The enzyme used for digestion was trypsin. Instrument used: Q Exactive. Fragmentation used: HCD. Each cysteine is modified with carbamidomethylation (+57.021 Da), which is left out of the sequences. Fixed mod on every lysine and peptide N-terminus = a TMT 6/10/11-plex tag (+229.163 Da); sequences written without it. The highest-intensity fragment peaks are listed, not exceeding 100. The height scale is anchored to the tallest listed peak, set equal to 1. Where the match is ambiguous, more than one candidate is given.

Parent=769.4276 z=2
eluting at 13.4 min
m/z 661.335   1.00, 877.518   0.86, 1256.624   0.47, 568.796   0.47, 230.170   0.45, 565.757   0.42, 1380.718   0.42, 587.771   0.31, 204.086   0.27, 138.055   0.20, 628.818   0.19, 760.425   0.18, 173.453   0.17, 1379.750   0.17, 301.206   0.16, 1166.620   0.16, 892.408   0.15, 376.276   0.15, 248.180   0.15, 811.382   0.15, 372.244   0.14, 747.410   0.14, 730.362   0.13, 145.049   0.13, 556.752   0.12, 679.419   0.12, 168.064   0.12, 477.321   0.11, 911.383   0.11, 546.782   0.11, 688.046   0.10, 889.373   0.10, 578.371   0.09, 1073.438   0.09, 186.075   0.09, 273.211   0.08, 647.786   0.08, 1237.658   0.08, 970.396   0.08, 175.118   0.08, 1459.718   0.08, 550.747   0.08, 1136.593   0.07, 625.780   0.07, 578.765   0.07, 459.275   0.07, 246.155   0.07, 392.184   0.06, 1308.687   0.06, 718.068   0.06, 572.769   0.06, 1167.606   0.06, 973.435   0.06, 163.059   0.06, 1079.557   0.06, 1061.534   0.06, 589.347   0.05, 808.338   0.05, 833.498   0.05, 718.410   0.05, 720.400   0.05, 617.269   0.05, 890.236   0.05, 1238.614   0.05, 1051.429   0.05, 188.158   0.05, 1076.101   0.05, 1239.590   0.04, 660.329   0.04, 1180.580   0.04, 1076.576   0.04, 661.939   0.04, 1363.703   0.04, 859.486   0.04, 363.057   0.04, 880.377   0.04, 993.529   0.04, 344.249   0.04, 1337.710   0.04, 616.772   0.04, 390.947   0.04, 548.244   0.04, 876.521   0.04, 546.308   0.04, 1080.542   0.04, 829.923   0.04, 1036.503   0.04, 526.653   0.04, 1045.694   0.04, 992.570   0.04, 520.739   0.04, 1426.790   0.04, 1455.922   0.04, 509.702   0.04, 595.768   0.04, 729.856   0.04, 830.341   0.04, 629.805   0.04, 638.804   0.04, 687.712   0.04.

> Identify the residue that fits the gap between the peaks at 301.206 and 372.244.
Delta = 71.038; match: alanine (A) (residue mass 71.037).

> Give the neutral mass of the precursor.
By the relation M = (m/z − 1.00728) × 2, M is 1536.841 Da.

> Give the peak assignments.
tag ion (230.170); a1 (273.211); b1 (301.206); a2 (344.249); b2 (372.244); y1 (376.276); b3 (459.275); y2 (477.321); b4 (546.308); y3 (578.371); b5 (661.335); y4 (679.419); precursor-H2O(2+) (760.425); y6 (877.518); b9 (1061.534); y9 (1166.620); y10 (1237.658)

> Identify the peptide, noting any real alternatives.
AASSDPTTTTK 0.99

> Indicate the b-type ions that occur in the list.
b1, b2, b3, b4, b5 and b9.

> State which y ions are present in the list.
y1, y2, y3, y4, y6, y9 and y10.

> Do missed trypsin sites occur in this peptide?
Zero.

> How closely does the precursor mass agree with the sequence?
The theoretical m/z is 769.4273, which gives an error of +0.4 ppm.